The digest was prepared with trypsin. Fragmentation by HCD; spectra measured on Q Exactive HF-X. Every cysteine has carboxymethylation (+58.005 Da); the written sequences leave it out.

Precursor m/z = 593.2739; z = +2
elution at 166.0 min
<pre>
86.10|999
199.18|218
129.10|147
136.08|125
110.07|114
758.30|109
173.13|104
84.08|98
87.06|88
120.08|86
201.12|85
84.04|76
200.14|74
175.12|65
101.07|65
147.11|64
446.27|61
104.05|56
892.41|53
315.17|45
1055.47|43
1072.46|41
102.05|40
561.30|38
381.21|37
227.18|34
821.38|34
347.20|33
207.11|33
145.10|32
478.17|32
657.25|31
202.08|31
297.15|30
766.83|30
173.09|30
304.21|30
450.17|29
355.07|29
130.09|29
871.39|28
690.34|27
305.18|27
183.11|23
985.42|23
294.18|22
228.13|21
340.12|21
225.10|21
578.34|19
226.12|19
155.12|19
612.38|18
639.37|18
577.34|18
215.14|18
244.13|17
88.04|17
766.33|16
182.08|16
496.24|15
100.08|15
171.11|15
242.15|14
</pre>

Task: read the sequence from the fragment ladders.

Taking the precursor at m/z 593.2739 with its charge of 2+, we get a neutral mass of 1184.533 Da.

y series, read from the C-terminus, beginning at water plus a proton (19.018):
y1 147.11: +128.09 = K
y2 294.18: +147.07 = F
y3 381.21: +87.03 = S
y4 496.24: +115.03 = D
y5 657.25: +161.01 = C(+58.01)
y6 758.30: +101.05 = T
y7 871.39: +113.09 = L/I
y8 985.42: +114.03 = N
y9 1072.46: +87.04 = S
Between the last y ion and the whole peptide (MH+): 113.08 = L/I

From the N-terminus, the b series, with one proton (1.007) as its origin:
b2 201.12: +200.11 = a gap consistent with L/I + S, or T + V
b3 315.17: +114.05 = N

The matched peptide is ISNITCDSFK, calculated mass 1184.538 Da. The steps do not tell L from I, so the letters chosen there are not shown by the ladders.

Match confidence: 0.99
Marked peaks:
* 84.08 = imm(K-17)
* 86.10 = imm(L/I)
* 87.06 = imm(N)
* 88.04 = imm(D)
* 120.08 = imm(F)
* 129.10 = y1-18
* 130.09 = y1-17
* 147.11 = y1
* 173.13 = a2
* 183.11 = b2-18
* 200.14 = internal NI-28
* 201.12 = b2
* 202.08 = internal SN
* 215.14 = internal IT
* 228.13 = internal NI
* 294.18 = y2
* 297.15 = b3-18
* 315.17 = b3
* 381.21 = y3
* 496.24 = y4
* 657.25 = y5
* 758.30 = y6
* 871.39 = y7
* 985.42 = y8
* 1072.46 = y9